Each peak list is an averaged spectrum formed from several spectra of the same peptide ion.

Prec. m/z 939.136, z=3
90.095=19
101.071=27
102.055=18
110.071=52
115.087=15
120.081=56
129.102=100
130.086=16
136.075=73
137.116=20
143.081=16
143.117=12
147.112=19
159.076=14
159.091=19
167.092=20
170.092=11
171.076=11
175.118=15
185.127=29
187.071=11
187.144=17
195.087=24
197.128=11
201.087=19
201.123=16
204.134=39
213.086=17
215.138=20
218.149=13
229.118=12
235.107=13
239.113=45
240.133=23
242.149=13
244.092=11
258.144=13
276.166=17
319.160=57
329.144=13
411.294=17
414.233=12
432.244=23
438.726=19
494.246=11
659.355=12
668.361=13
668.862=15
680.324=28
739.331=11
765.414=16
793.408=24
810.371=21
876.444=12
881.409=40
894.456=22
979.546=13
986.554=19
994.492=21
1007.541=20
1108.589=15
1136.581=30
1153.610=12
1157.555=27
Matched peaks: immonium Y 136.08; immonium F 120.08; immonium H 110.07; immonium Q 101.07; b6-18 793.41; y17-17(2+) 994.49; immonium E 102.06; y1-17 159.08; b12(2+) 739.33
Possible peptides: {"IFTEYR[Deamidated]K[Deamidated]THNQGVFDVYTPDILR[Deamidated]": "55%", "anything else": "45%"}

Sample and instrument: Organism of origin: Escherichia coli. Ion dissociation was performed by HCD.